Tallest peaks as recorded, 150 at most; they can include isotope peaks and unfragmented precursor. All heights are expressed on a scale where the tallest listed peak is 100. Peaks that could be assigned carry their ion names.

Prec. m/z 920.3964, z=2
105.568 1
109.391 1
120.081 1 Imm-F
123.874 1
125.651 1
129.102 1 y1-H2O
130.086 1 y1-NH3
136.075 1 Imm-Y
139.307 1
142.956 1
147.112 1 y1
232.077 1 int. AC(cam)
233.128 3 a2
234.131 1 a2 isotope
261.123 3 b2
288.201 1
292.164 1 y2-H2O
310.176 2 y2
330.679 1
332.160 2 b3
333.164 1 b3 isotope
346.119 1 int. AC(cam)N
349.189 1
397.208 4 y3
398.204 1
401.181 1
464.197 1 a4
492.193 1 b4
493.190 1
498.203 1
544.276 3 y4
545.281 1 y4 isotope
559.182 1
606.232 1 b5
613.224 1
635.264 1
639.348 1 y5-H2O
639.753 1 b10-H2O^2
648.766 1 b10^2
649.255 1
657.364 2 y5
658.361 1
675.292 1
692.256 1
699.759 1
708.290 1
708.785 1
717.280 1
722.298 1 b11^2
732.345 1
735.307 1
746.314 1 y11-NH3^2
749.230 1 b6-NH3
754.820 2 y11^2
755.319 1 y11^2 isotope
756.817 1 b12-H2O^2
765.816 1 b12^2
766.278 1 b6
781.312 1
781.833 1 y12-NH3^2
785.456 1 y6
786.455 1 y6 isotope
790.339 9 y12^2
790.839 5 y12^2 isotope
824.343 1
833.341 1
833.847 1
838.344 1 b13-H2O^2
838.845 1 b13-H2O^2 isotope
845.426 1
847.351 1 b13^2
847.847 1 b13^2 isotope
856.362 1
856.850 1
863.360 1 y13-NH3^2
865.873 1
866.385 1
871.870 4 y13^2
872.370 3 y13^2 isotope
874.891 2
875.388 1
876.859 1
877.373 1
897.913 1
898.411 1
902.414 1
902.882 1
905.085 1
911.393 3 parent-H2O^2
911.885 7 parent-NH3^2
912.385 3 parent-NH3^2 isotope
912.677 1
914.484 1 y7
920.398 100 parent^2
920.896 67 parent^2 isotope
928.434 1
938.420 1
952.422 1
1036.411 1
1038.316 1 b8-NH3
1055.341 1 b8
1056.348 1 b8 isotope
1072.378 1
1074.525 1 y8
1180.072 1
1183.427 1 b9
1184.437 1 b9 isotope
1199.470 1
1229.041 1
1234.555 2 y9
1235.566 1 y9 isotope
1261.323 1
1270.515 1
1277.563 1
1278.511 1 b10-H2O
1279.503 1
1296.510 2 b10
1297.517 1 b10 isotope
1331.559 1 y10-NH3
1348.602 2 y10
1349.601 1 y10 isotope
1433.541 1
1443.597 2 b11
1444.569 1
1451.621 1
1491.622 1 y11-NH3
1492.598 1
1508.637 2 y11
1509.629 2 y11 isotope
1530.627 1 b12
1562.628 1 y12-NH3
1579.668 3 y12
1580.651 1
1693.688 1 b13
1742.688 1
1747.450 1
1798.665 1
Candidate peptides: {"PYAC(cam)NC(cam)C(cam)EKLFSYK": 0.99}
Chemical formula: C80H118N20O24S3 | Theoretical neutral mass: 1838.7790 Da | Intensity explained: 91% | Cleavages seen: 13 of 13 | Precursor neutral mass: 1838.778 Da

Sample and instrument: Recorded for this sample: run type: standard. Ion dissociation was performed by HCD. Material: synthetic peptides.